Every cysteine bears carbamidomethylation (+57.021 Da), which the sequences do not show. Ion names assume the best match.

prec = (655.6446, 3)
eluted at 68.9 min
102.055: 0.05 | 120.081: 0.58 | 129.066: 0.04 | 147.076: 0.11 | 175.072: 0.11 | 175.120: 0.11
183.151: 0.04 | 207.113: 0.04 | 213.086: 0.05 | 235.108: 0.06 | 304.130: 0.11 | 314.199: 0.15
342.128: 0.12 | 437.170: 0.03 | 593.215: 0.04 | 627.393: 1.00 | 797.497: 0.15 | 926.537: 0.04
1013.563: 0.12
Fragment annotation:
mz,ion
175.120,y1 +R
627.393,y4 +PLK[GG]
314.199,y4^2+
797.497,y6 +GI
926.537,y7 +E
1013.563,y8 +S
175.072,b2 +SS
304.130,b3-H2O
593.215,b6-H2O
147.076,a2
207.113,int. SF-CO
213.086,int. DP
235.108,int. SF
342.128,int. PDE
102.055,imm E
120.081,imm F
Peptide matches:
1) SSFSSDPDESEGIPLK[GG]R, probability 90%
Mods: a diglycine remnant of ubiquitin on K16; Chemical formula: C82H129N23O33; Backbone bonds with an ion: 6 of 16; Precursor neutral mass: 1963.912 Da; Order taken from the database: F3-E9, G12-I13, P14-K16

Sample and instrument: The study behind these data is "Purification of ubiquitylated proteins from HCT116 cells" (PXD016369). Sample from Homo sapiens. Recorded for this sample: strain: HCT116; material: cells; health: colon carcinoma; treatment: untreated; dose: 0 M; time: 0 min; extract: di-Gly peptide enrichment of TUBE-captured ubiquitylated proteins. Enzyme: trypsin. Spectra were acquired on Q Exactive.